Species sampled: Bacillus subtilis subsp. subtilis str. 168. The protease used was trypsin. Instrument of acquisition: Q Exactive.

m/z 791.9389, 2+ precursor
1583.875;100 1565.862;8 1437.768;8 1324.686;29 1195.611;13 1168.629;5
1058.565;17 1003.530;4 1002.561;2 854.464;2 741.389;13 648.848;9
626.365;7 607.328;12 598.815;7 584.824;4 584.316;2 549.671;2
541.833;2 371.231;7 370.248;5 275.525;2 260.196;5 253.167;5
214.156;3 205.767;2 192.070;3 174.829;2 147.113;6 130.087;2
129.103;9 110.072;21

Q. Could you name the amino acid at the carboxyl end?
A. K = lysine.

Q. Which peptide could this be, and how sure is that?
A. LRQLDDIFGHQIK (firm)

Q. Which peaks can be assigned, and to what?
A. 110.07 imm. H, 1058.57 b9, 741.39 b6, 1195.61 b10, 129.10 y1-H2O, 626.37 b5, 371.23 y3-NH3, 147.11 y1, 253.17 b2-NH3, 370.25 y3-H2O, 260.20 y2, 854.46 b7, 584.32 y10-H2O²⁺, 130.09 y1-NH3

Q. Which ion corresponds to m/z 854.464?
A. It is b7 at m/z 854.464: the first 7 residues (LRQLDDI), charge 1+.